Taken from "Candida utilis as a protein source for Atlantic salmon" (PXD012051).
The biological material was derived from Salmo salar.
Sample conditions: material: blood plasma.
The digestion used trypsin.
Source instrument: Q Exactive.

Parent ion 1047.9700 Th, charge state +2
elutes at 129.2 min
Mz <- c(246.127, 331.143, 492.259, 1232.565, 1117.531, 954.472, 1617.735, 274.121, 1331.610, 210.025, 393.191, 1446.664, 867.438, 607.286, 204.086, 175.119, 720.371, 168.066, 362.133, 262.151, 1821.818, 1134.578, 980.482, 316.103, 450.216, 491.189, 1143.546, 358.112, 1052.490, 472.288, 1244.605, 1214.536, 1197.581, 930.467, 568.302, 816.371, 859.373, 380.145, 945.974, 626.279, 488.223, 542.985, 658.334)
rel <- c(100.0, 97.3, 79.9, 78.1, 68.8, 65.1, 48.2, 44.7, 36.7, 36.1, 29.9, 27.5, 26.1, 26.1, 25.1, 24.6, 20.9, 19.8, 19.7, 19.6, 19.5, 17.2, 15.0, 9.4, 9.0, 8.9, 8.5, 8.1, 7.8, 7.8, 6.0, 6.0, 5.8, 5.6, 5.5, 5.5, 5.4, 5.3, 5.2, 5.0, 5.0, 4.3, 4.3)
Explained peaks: 175.119 -> y1+ +R, 262.151 -> y2+ +S, 393.191 -> y3+ +M, 492.259 -> y4+ +V, 607.286 -> y5+ +D, 720.371 -> y6+ +L, 867.438 -> y7+ +F, 954.472 -> y8+ +S, 1117.531 -> y9+ +Y, 1232.565 -> y10+ +D, 1446.664 -> y12+ +DV, 1821.818 -> y16+, 274.121 -> b2+ +C[+57.0215]L, 331.143 -> b3+ +G, 246.127 -> a2+
Match: C[+57.0215]LGFGNDVDYSFLDVMSR
Certainty: very strong
Alternative assignments: nothing close
Modifications: carbamidomethylation on C1 | Chemical formula: C91H135N23O30S2 | Mass error: +3.2 ppm | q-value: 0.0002 | Organism: Salmo salar | Measured neutral mass: 2093.925 Da | Residues whose order the peaks leave open: C1-L2, F4-N6, D7-V8